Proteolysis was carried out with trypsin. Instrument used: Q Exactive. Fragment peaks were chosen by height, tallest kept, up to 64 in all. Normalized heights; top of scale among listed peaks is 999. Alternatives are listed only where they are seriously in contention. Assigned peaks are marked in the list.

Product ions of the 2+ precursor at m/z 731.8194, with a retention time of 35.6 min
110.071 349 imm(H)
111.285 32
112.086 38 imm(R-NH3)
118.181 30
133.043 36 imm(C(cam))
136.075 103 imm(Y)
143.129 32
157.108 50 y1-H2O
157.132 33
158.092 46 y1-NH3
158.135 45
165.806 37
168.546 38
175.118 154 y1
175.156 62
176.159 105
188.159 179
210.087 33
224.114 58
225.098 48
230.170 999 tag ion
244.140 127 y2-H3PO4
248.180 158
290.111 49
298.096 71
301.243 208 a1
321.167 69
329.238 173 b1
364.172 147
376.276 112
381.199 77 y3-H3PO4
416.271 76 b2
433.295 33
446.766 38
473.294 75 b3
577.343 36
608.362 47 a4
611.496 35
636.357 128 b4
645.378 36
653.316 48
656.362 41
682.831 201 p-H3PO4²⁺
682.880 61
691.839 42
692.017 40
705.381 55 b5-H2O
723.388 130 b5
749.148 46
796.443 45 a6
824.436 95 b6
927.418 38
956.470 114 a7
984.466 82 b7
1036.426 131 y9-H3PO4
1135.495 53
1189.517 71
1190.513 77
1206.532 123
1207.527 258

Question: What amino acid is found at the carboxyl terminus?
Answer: Arginine (R)

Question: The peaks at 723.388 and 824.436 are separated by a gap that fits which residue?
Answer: Gap: 101.048 | Match: threonine (T) | Residue mass: 101.048

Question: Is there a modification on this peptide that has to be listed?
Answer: Yes, the peptide has a TMT 6/10/11-plex tag on the N-terminus, carbamidomethylation on C7 and phosphorylation on S9.

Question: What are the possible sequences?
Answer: (+229.16)-VSGYSTC(+57.02)HS(+79.97)R, firm, 99%

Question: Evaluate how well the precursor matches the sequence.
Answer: The theoretical m/z is 731.8210, which gives an error of -2.2 ppm.

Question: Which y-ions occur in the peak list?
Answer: y1.